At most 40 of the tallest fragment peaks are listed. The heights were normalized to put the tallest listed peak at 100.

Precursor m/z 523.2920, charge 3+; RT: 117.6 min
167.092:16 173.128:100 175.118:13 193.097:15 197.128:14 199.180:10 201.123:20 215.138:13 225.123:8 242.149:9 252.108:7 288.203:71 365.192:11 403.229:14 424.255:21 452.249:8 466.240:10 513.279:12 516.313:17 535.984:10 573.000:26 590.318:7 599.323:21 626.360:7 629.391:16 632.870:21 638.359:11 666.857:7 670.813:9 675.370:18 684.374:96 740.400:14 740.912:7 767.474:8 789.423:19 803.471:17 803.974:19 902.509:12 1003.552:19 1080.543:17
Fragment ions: y1 175.12 | y2 288.20 | y3 403.23 | y4 516.31 | y5 629.39 | y6 789.42 | y7 902.51 | y8 1003.55 | y9²⁺ 599.32 | y11²⁺ 684.37 | y12²⁺ 740.91 | b2 201.12 | y9-H2O²⁺ 590.32 | y11-H2O²⁺ 675.37 | a2 173.13 | int(TL-H2O) 197.13 | int(TL) 215.14 | int(GLH[Carbamidomethyl]) 365.19 | int(GLH[Carbamidomethyl]T) 466.24
ID: SLGLH[Carbamidomethyl]TLC[Carbamidomethyl]LLDIR
Posterior probability: 90%
Modified residues: carbamidomethylation on H5 and carbamidomethylation on C8
Molecular formula: C68H118N20O20S
Calculated mass: 1566.8552 Da
Matched intensity: 65%
Bonds covered: 11 of 12
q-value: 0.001
Precursor neutral mass: 1566.854 Da

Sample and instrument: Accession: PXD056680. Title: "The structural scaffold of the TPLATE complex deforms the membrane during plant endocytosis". The sample derives from Arabidopsis thaliana. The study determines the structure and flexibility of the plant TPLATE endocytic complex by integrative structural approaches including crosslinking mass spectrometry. Enzyme: trypsin.